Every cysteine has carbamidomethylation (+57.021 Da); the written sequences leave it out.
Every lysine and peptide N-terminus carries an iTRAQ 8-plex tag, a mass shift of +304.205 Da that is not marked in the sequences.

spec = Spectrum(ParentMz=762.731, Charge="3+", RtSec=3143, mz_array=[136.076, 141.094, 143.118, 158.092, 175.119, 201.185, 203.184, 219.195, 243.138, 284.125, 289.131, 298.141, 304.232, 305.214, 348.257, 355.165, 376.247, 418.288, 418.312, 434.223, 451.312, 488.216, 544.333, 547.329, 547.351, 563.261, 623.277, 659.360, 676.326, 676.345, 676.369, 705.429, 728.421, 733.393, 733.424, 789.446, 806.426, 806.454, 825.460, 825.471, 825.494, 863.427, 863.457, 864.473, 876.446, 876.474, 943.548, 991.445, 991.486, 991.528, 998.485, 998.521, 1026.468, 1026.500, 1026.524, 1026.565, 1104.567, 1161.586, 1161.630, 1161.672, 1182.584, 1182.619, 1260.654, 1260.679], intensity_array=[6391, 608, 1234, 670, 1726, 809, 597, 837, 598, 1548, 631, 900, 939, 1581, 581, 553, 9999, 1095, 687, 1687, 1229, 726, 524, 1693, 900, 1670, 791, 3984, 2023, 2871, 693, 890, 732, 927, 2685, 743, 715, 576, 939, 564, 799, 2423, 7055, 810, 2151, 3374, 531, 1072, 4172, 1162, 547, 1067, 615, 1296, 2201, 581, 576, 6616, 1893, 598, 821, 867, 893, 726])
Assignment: APADFGYVGIDSILEQMR, probability 99%
Mods: only the fixed ones
Chemical formula: C95[13C]7H160N25[15N]O31S
Theoretical neutral mass: 2285.1669 Da
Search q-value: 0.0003
Source protein: Septin-type G domain-containing protein (SEPTIN9, A0ABI8A1R4)
Organism: Felis catus
Neutral mass: 2285.171 Da
Order not fixed by the main ion series: P2-A3, S12-I13, Q16-M17
Annotation: 175.119 (y1 +R), 434.223 (y3 +QM), 563.261 (y4 +E), 676.345 (y5 +L), 876.474 (y7 +SI), 991.486 (y8 +D), 1104.567 (y9 +I), 1161.586 (y10 +G), 1260.654 (y11 +V), 376.247 (b1 +A), 544.333 (b3 +PA), 659.360 (b4 +D), 806.426 (b5 +F), 863.457 (b6 +G), 1026.524 (b7 +Y), 1182.619 (b9 +VG), 158.092 (y1-NH3), 289.131 (y2-NH3), 863.427 (y15-NH3^2), 348.257 (a1), 998.521 (a7), 284.125 (internal PAD), 488.216 (internal PADFG), 136.076 (Y immonium), 305.214 (tag ion)

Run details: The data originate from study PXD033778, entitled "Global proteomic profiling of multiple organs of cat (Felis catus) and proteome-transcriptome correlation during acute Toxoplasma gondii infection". The biological source of the sample is Felis catus. Experimental condition: time: 7 days post-infection. Proteins were digested with trypsin. Spectrometer: TripleTOF 5600.